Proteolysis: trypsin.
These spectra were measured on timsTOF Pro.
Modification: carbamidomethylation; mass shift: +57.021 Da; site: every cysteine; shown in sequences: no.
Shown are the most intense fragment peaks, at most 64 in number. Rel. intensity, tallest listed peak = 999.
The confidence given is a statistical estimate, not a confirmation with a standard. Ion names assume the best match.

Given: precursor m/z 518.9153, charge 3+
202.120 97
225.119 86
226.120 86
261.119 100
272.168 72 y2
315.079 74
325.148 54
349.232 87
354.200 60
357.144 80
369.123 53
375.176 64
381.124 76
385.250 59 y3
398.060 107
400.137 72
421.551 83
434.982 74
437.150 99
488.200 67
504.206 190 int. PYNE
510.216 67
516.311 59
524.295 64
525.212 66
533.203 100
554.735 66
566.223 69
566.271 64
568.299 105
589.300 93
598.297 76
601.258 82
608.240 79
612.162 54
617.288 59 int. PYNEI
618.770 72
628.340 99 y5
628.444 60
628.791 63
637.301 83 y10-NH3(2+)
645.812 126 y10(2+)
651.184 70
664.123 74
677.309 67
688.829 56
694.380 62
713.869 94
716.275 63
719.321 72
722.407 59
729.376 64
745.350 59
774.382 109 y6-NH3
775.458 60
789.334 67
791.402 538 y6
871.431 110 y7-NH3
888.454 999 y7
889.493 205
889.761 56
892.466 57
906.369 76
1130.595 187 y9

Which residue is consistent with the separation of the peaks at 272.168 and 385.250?
The peaks are 113.082 apart, matching leucine or isoleucine (L/I) with residue mass 113.084.

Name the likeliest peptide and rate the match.
- YTCNKPYNEIPR: firm